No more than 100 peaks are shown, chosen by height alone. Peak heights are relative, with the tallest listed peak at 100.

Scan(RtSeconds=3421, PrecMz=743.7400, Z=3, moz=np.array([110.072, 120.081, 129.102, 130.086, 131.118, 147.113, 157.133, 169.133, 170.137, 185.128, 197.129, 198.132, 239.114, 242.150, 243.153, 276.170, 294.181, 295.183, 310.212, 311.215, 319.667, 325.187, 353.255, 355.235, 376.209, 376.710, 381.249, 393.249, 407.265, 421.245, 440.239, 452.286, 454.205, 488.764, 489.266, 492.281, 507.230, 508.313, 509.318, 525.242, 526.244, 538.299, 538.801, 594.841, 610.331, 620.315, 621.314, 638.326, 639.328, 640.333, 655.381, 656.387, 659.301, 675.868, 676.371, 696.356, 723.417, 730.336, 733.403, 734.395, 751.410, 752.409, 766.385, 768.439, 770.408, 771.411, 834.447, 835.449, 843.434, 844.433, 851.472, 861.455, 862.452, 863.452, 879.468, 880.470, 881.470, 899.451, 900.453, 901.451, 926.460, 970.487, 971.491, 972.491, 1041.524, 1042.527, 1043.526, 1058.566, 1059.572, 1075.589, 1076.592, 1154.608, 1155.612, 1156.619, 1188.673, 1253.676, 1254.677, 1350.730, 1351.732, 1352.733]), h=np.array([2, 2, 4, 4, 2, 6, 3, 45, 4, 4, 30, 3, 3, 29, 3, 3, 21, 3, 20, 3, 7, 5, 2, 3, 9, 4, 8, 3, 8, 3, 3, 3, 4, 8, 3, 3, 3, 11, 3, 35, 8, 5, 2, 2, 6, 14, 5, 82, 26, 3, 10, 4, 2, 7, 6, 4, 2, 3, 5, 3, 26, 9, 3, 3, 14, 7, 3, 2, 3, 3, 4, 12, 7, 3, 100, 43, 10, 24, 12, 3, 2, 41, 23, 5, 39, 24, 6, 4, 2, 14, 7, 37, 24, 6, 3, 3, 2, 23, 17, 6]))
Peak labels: 110.072 imm H, 120.081 imm F, 129.102 y1-H2O, 130.086 y1-NH3, 147.113 y1, 157.133 internal AI-CO, 169.133 internal PV-CO, 170.137 internal PV-CO isotope, 185.128 internal AI, 197.129 internal PV, 198.132 internal PV isotope, 239.114 b2, 242.150 internal LQ, 243.153 internal LQ isotope, 276.170 y2-H2O, 294.181 y2, 295.183 y2 isotope, 310.212 internal PVL, 311.215 internal PVL isotope, 319.667 b6^2, 325.187 internal QPV, 355.235 internal ILQ, 376.209 b7^2, 376.710 b7^2 isotope, 381.249 internal PVLA, 407.265 y3, 440.239 b8^2, 452.286 internal ILQP, 454.205 b4, 488.764 b9^2, 489.266 b9^2 isotope, 507.230 b5-H2O, 508.313 y4, 509.318 y4 isotope, 525.242 b5, 526.244 b5 isotope, 538.299 b10^2, 538.801 b10^2 isotope, 594.841 b11^2, 610.331 a6, 620.315 b6-H2O, 621.314 b6-H2O isotope, 638.326 b6, 639.328 b6 isotope, 640.333 b6 2nd isotope, 655.381 y5, 656.387 y5 isotope, 675.868 y12^2, 676.371 y12^2 isotope, 723.417 a7, 733.403 b7-H2O, 751.410 b7, 752.409 b7 isotope, 770.408 y6, 771.411 y6 isotope, 851.472 a8, 879.468 b8, 880.470 b8 isotope, 881.470 b8 2nd isotope, 899.451 y7, 900.453 y7 isotope, 901.451 y7 2nd isotope, 970.487 y8, 971.491 y8 isotope, 972.491 y8 2nd isotope, 1041.524 y9, 1042.527 y9 isotope, 1043.526 y9 2nd isotope, 1058.566 b10-NH3, 1059.572 b10-NH3 isotope, 1075.589 b10, 1076.592 b10 isotope, 1154.608 y10, 1155.612 y10 isotope, 1156.619 y10 2nd isotope, 1188.673 b11, 1253.676 y11, 1254.677 y11 isotope, 1350.730 y12, 1351.732 y12 isotope, 1352.733 y12 2nd isotope
Sequence: HTSQAILQPVLAAEDFTIFK
Reliability: fairly high, 90%
Competing matches: none in contention
Mods: none; Formula: C103H161N25O30; Theoretical neutral mass: 2228.1841 Da; Error: +6.3 ppm; Share of listed intensity explained: 94%; Source protein: Cilia- and flagella-associated protein 36 (CFAP36, Q96G28); Protein positions: 91-110; Residues the ladder does not order: H1-T2, S3-Q4

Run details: Source organism: Homo sapiens. Precursor fragmentation: HCD.